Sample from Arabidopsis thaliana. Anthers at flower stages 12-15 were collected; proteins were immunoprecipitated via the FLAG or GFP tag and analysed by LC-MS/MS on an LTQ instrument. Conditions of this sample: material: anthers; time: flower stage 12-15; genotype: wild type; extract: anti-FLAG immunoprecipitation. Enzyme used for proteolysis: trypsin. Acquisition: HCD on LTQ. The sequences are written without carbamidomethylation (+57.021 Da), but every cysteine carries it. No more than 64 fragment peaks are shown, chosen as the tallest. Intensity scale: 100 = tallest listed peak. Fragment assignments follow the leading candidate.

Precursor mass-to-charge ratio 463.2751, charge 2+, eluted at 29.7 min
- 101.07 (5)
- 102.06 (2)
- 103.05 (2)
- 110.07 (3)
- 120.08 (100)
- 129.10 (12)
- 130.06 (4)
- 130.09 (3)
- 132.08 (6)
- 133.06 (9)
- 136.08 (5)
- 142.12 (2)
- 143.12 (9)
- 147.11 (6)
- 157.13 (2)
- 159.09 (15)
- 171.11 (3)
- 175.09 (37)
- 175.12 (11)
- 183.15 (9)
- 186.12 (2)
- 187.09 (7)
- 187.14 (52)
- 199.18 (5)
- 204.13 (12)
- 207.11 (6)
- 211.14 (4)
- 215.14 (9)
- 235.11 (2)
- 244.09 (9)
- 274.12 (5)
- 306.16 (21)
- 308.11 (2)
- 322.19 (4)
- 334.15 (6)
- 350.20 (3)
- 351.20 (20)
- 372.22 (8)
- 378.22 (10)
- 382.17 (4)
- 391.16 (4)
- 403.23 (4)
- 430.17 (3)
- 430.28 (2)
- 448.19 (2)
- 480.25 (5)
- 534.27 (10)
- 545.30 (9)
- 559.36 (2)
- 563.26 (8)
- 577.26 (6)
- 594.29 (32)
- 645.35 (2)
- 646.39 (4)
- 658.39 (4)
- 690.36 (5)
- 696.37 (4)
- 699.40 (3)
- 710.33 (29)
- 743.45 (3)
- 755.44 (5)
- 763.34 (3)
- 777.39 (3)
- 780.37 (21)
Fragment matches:
143.12,a2
171.11,b2
175.12,y1
378.22,y7 2+
430.28,y4
545.30,y5
658.39,y6
755.44,y7
What it could be: {"AVPLDALAR": "fairly confident"}
Calculated mass: 924.5393 Da; Share of listed intensity explained: 9%; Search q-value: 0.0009; Order not fixed by the main ion series: A1-V2, A6-A8
Probable co-eluting peptide: FWNEFGK [z=2] - y1 147.11, y2 204.13, b2 334.15, y3 351.20, y4 480.25, y5 594.29, y6 780.37